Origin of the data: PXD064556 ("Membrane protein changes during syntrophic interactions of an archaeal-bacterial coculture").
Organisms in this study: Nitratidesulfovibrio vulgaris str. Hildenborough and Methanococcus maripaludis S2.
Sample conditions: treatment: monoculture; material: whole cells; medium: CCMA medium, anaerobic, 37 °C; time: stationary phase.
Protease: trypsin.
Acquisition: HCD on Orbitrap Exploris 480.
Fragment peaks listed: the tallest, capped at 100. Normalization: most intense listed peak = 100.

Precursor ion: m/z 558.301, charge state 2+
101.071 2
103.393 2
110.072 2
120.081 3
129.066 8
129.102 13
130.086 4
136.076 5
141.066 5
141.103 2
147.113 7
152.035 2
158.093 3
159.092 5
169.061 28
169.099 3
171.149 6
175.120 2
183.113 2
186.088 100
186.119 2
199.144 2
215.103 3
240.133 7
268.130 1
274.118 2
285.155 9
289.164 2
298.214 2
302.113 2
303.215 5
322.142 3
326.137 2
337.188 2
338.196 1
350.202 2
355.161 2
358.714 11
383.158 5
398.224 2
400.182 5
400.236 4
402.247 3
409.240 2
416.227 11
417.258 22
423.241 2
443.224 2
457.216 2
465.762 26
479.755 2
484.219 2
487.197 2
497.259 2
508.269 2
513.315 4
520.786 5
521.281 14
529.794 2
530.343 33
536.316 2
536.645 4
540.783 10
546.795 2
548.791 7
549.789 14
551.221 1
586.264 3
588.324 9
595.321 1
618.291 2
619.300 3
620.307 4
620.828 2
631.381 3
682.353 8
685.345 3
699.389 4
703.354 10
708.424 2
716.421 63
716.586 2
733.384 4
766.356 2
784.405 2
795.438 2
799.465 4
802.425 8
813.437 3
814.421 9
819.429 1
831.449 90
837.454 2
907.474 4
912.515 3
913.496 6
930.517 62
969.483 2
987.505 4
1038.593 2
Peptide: GQVDWLNRK [0.99]
Modifications: none | Elemental formula: C49H78N16O14 | Matched intensity: 75% | Cleavages seen: 8 of 8 | Residues whose order the peaks leave open: none
What each peak is:
mz,ion
101.071,imm Q
129.102,y1-H2O+
130.086,y1-NH3+
147.113,y1+
158.093,a2+
159.092,imm W
169.061,b2-NH3+
186.088,b2+
215.103,int(VD)
268.130,b3-NH3+
274.118,int(DW-CO)
285.155,b3+
302.113,int(DW)
303.215,y2+
350.202,y5-NH3++
358.714,y5++
383.158,b4-NH3+
400.182,b4+
416.227,y6++
417.258,y3+
465.762,y7++
513.315,y4-NH3+
520.786,y8-H2O++
521.281,y8-NH3++
529.794,y8++
530.343,y4+
549.789,prec-NH3++
586.264,b5+
699.389,y5-NH3+
716.421,y5+
813.437,y6-H2O+
814.421,y6-NH3+
831.449,y6+
912.515,y7-H2O+
913.496,y7-NH3+
930.517,y7+
969.483,b8+